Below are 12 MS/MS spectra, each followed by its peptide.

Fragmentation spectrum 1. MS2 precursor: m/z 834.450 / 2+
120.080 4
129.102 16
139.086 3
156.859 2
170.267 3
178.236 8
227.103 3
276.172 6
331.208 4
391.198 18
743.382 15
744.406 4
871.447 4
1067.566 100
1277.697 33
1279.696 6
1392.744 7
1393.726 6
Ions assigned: 120.080 (imm. F), 276.172 (b2+), 331.208 (y3+), 391.198 (b3+), 743.382 (y6+), 871.447 (y7+), 1067.566 (y9+), 1277.697 (y11+), 1392.744 (y12+)
Proposed peptides:
* FKDPLPVQPWEGVR	90%
Matched intensity: 79%; From protein: Carboxylic ester hydrolase (LOC113495333, A0A7E5VNR7); Location: 72-85

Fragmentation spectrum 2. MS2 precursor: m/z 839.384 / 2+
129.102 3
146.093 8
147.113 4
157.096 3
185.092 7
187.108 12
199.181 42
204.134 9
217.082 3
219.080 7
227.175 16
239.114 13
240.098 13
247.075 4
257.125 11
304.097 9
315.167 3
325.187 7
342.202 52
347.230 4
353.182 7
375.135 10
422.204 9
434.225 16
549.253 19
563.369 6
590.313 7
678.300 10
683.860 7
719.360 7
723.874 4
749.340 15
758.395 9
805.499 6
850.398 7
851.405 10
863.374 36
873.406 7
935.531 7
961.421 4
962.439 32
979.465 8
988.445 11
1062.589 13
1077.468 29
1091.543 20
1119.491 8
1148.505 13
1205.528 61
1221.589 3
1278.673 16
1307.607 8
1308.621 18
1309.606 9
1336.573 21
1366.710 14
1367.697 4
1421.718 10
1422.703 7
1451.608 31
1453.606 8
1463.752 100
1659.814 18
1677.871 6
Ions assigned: 129.102 (y1-H2O+), 147.113 (y1+), 187.108 (y2-NH3+), 199.181 (a2+), 204.134 (y2+), 217.082 (int(DT)), 219.080 (int(DM-CO)), 227.175 (b2+), 247.075 (int(DM)), 304.097 (int(DMG)), 315.167 (y3-H2O+), 342.202 (b3+), 375.135 (int(DMGA)), 434.225 (y4+), 549.253 (y5+), 678.300 (y6+), 749.340 (y7+), 863.374 (y8+), 962.439 (y9+), 1077.468 (y10+), 1148.505 (y11+), 1205.528 (y12+), 1336.573 (y13+), 1451.608 (y14+)
Proposed peptides:
* LLDMGADVNAEDTEGK	99%
Matched intensity: 51%; From protein: asparaginase (LOC113504784, A0A7E5WQV4); Location: 459-474

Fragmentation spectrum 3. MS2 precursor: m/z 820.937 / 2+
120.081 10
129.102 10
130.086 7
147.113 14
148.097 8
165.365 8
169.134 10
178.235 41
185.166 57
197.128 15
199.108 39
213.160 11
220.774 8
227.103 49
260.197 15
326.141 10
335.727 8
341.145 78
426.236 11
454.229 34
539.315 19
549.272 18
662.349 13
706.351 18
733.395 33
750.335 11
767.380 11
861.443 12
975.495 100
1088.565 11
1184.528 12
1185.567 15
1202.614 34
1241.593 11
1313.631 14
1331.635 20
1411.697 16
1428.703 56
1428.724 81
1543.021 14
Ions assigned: 129.102 (y1-H2O+), 130.086 (y1-NH3+), 147.113 (y1+), 185.166 (a2+), 199.108 (int(PE-CO)), 213.160 (b2+), 227.103 (int(PE)), 260.197 (y2+), 341.145 (int(PEN)), 454.229 (int(IPEN)), 549.272 (y4+), 662.349 (y5+), 706.351 (y12-NH3++), 733.395 (y6+), 861.443 (y7+), 975.495 (y8+), 1088.565 (y9+), 1202.614 (y10+), 1313.631 (y11-H2O+), 1411.697 (y12-NH3+), 1428.724 (y12+)
Proposed peptides:
* VIPENINQALC(cam)ELK	99%
Matched intensity: 69%; From protein: Exosome complex component CSL4 (LOC113495446, A0A7E5VNQ6); Location: 196-209

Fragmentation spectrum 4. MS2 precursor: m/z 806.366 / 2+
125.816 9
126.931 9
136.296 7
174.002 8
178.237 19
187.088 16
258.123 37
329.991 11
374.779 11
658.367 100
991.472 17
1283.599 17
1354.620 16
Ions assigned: 258.123 (b2+), 658.367 (y5+), 991.472 (y8+), 1354.620 (y11+)
Proposed peptides:
* AWAEYSMDPSLWR	90%
Matched intensity: 61%

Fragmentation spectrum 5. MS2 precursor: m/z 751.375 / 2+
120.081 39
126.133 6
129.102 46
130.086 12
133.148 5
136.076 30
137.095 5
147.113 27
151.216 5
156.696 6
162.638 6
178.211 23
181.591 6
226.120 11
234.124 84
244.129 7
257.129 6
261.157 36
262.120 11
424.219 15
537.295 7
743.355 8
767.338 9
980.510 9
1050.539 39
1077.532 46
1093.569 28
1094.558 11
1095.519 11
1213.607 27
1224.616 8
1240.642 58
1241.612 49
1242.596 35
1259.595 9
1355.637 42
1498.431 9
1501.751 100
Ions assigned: 120.081 (imm. F), 129.102 (y1-H2O+), 130.086 (y1-NH3+), 136.076 (imm. Y), 147.113 (y1+), 234.124 (a2+), 244.129 (y2-NH3+), 261.157 (y2+), 262.120 (b2+), 424.219 (y3+), 537.295 (y4+), 767.338 (b6+), 1093.569 (y9+), 1213.607 (a10+), 1240.642 (y10+), 1241.612 (b10+), 1355.637 (b11+), 1501.751 (prec+)
Proposed peptides:
* NFFSDRPTLYNK	99%
Matched intensity: 70%; From protein: Transmembrane emp24 domain-containing protein 3 (LOC113496836, A0A7E5VUH8); Location: 198-209

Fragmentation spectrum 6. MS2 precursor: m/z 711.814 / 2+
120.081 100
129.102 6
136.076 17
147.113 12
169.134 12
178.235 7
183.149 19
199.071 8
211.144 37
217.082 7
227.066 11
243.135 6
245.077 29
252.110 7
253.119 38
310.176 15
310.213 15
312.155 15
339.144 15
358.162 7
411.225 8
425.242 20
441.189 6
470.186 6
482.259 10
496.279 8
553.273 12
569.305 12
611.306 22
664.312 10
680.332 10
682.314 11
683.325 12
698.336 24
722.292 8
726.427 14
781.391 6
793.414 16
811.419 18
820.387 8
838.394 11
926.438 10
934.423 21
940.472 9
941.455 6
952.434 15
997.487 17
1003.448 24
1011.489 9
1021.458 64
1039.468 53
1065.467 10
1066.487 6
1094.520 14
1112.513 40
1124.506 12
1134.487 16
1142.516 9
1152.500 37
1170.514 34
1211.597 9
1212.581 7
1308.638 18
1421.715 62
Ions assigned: 120.081 (imm. F), 217.082 (a2+), 227.066 (b2-H2O+), 243.135 (int(IE)), 245.077 (b2+), 252.110 (int(HN)), 253.119 (y2+), 339.144 (int(HNS)), 358.162 (b3+), 683.325 (b6-H2O+), 722.292 (y6+), 820.387 (b7-H2O+), 838.394 (b7+), 934.423 (b8-H2O+), 952.434 (b8+), 1021.458 (b9-H2O+), 1039.468 (b9+), 1065.467 (y9+), 1142.516 (a10+), 1152.500 (b10-H2O+), 1170.514 (b10+)
Proposed peptides:
* EDIETLHNSMFS	99%
Matched intensity: 44%

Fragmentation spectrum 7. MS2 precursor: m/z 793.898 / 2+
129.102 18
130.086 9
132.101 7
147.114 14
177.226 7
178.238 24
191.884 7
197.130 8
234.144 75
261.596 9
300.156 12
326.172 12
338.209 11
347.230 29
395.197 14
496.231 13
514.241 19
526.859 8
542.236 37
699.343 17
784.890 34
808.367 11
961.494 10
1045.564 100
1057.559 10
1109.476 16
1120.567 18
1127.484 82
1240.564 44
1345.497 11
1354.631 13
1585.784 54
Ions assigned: 129.102 (y1-H2O+), 130.086 (y1-NH3+), 147.114 (y1+), 234.144 (y2+), 326.172 (int(PDI)), 347.230 (y3+), 514.241 (a5+), 542.236 (b5+), 699.343 (int(PDIMEI)), 784.890 (prec-H2O++), 1045.564 (y9+), 1109.476 (b10-H2O+), 1127.484 (b10+), 1240.564 (b11+)
Proposed peptides:
* EAGFHPDIMEIISK	90%
Matched intensity: 67%; From protein: Probable ATP-dependent RNA helicase DDX23 (LOC113492947, A0A7E5VDZ7); Location: 411-424

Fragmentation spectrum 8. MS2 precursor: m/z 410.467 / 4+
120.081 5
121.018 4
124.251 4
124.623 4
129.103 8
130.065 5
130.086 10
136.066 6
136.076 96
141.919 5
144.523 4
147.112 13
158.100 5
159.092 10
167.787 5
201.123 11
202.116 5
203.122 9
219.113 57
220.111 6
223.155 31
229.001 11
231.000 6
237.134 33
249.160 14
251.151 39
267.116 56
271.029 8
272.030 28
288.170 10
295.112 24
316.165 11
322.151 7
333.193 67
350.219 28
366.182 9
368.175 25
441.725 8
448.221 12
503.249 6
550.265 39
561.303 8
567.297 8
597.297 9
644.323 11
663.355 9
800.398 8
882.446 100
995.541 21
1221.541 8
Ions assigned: 129.103 (y1-H2O+), 130.086 (y1-NH3+), 136.076 (imm. Y), 147.112 (y1+), 159.092 (imm. W), 223.155 (int(HL-CO)), 237.134 (int(VH)), 249.160 (a2+), 251.151 (int(HL)), 267.116 (int(YM-CO)), 295.112 (int(YM)), 316.165 (y2-NH3+), 322.151 (int(PSH)), 333.193 (y2+), 350.219 (int(VHL)), 368.175 (int(MVH)), 441.725 (y7++), 448.221 (y3+), 550.265 (int(PSHID)), 561.303 (y4+), 644.323 (b5+), 882.446 (y7+), 995.541 (y8+)
Proposed peptides:
* IYMVHLPSHIDWK	99%
Matched intensity: 72%; From protein: protein-tyrosine-phosphatase (LOC113497970, A0A7E5VZB1); Location: 589-601

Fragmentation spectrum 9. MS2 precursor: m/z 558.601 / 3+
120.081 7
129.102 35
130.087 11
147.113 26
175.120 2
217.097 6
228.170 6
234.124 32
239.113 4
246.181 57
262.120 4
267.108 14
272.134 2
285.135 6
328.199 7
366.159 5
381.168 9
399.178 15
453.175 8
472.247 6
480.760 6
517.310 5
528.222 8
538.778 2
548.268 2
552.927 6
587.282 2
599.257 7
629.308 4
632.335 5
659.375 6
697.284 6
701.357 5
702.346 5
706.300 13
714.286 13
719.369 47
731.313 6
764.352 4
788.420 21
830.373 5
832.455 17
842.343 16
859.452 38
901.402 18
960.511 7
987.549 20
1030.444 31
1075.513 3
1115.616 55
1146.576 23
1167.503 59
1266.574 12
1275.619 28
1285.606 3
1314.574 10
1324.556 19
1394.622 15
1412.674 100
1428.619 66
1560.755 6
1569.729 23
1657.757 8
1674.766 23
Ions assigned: 120.081 (imm. F), 129.102 (y1-H2O+), 130.087 (y1-NH3+), 147.113 (y1+), 228.170 (y2-H2O+), 234.124 (a2+), 239.113 (int(HE-CO)), 246.181 (y2+), 262.120 (b2+), 267.108 (int(HE)), 272.134 (int(DR)), 285.135 (int(FH)), 381.168 (b3-H2O+), 399.178 (b3+), 453.175 (int(HEAD)), 472.247 (y8-NH3++), 480.760 (y8++), 517.310 (y4+), 528.222 (b4+), 552.927 (prec-NH3+++), 599.257 (b5+), 629.308 (y11-H2O++), 632.335 (y5+), 701.357 (y6-H2O+), 702.346 (y6-NH3+), 706.300 (b12-NH3++), 714.286 (b6+), 719.369 (y6+), 764.352 (b13++), 832.455 (y7+), 842.343 (b7+), 960.511 (y8+), 1146.576 (y10+), 1275.619 (y11+), 1412.674 (y12+), 1428.619 (b12+)
Proposed peptides:
* NFHEADQLSDRDVK	99%
Matched intensity: 60%; From protein: Glutaminyl-peptide cyclotransferase (LOC113492186, A0A7E5VAM5); Location: 31-44

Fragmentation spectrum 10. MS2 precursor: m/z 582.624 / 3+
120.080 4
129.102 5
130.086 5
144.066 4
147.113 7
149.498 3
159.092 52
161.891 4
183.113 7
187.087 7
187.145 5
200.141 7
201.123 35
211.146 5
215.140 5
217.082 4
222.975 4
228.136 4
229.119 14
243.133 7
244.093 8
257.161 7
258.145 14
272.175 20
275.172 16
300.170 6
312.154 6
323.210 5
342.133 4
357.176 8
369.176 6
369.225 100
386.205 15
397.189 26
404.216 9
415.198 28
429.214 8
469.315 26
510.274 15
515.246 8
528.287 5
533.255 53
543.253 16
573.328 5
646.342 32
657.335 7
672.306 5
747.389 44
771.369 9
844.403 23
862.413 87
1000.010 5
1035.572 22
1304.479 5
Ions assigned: 129.102 (y1-H2O+), 130.086 (y1-NH3+), 147.113 (y1+), 159.092 (imm. W), 187.145 (int(TI-CO)), 200.141 (int(NI-CO)), 201.123 (a2+), 215.140 (int(TI)), 217.082 (int(DT)), 228.136 (int(NI)), 229.119 (b2+), 243.133 (int(IE)), 244.093 (int(EN)), 257.161 (y2-H2O+), 258.145 (y2-NH3+), 272.175 (int(WI-CO)), 275.172 (y2+), 300.170 (int(WI)), 357.176 (int(IEN)), 386.205 (y3-H2O+), 397.189 (b3-H2O+), 404.216 (y3+), 415.198 (b3+), 429.214 (int(WIE)), 510.274 (b4-H2O+), 515.246 (y4-H2O+), 528.287 (b4+), 533.255 (y4+), 543.253 (int(WIEN)), 646.342 (y5+), 657.335 (b5+), 747.389 (y6+), 771.369 (b6+), 844.403 (y7-H2O+), 862.413 (y7+)
Proposed peptides:
* EVWIENIDTIEEQK	99%
Matched intensity: 73%; From protein: Large ribosomal subunit protein uL4m (LOC113497612, A0A7E5VXE2); Location: 56-69

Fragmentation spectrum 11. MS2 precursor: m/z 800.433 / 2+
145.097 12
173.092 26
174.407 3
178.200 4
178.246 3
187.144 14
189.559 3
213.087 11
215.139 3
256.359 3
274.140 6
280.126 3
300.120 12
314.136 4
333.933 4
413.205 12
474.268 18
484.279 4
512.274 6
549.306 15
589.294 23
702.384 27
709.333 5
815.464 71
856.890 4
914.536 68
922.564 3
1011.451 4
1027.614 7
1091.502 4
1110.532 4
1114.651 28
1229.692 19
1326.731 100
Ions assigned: 145.097 (a2+), 173.092 (b2+), 213.087 (int(PD)), 274.140 (b3+), 300.120 (int(PDS)), 314.136 (int(TPD)), 413.205 (int(PDSL)), 474.268 (y4+), 512.274 (int(PDSLV)), 589.294 (y5+), 702.384 (y6+), 815.464 (y7+), 914.536 (y8+), 1027.614 (y9+), 1114.651 (y10+), 1326.731 (y12+)
Proposed peptides:
* TATPDSLVLIDELGR	99%
Matched intensity: 81%; From protein: DNA mismatch repair protein Msh2 (LOC113498334, A0A7E5W1F4); Location: 735-749

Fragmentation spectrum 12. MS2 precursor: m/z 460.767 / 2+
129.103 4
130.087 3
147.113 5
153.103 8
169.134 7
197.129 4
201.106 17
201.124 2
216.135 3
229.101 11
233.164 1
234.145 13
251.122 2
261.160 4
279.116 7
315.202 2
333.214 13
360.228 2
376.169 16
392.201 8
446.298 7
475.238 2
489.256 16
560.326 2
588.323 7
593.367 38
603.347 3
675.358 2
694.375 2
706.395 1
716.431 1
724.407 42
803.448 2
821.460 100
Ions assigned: 129.103 (y1-H2O+), 130.087 (y1-NH3+), 147.113 (y1+), 169.134 (a2+), 197.129 (b2+), 201.106 (int(PM-CO)), 216.135 (y2-H2O+), 229.101 (int(PM)), 233.164 (int(FI-CO)), 234.145 (y2+), 251.122 (int(MF-CO)), 261.160 (int(FI)), 279.116 (int(MF)), 315.202 (y3-H2O+), 333.214 (y3+), 360.228 (int(FIV)), 376.169 (int(PMF)), 392.201 (int(MFI)), 446.298 (y4+), 475.238 (b4+), 489.256 (int(PMFI)), 560.326 (a5+), 588.323 (b5+), 593.367 (y5+), 675.358 (int(PMFIVS)), 706.395 (y6-H2O+), 724.407 (y6+), 803.448 (y7-H2O+), 821.460 (y7+)
Proposed peptides:
* VPMFIVSK	99%
Matched intensity: 96%

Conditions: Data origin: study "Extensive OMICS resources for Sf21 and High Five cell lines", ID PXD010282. The study covers Spodoptera frugiperda and Trichoplusia ni. Proteolytic enzyme: trypsin. Fragment m/z values are singly charged equivalents where a charge could be assigned, and as recorded otherwise.